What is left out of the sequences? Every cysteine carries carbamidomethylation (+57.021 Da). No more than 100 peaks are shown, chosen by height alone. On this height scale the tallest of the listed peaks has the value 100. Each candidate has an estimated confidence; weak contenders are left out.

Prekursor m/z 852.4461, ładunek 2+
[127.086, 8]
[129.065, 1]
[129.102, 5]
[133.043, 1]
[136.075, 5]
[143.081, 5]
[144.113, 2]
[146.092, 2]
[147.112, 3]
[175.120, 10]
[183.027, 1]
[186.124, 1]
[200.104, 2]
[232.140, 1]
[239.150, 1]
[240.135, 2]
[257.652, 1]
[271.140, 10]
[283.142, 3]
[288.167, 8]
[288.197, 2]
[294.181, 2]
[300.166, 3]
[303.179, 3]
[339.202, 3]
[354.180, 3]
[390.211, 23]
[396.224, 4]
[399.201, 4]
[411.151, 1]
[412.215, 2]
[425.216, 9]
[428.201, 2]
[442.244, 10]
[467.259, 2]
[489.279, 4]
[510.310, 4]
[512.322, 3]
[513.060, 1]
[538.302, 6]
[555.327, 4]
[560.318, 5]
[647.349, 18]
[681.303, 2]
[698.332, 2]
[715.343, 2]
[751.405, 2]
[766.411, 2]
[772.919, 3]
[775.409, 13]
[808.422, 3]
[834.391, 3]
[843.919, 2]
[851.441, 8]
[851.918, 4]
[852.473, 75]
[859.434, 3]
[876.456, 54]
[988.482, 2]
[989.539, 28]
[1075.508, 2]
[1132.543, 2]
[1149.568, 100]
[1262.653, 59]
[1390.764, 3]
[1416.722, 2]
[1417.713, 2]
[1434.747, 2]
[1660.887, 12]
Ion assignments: immonium C(cam) at 133.04, b2 at 143.08, y1 at 175.12, int AQ at 200.10, b3 at 271.14, int QK(+43.01) at 300.17, y2 at 303.18, y3 at 390.21, b4-NH3 at 425.22, b4 at 442.24, y4 at 489.28, b5-NH3 at 538.30, b5 at 555.33, y5 at 560.32, y6 at 647.35, b6-NH3 at 698.33, y7 at 775.41, y14-NH3++ at 808.42, y8-NH3 at 859.43, y8 at 876.46, y9 at 989.54, y10-NH3 at 1132.54, y10 at 1149.57, y11 at 1262.65, y12-NH3 at 1416.72
Peptide matches:
  AAQK(+43.01)LCITQSAVSQR [90%]
Elemental formula: C69H122N24O24S | Calculated monoisotopic mass: 1702.8785 Da | Intensity explained: 65% | Cleavages seen: 13 of 14 | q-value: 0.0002 | Neutral mass: 1702.878 Da | Order taken from the database: none

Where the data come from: The sample under study is from Enterobacter cloacae. Digested with trypsin. The mass spectrometer was Q Exactive Plus. Processing: isotope clusters collapsed and converted to charge 1; other peaks left as measured.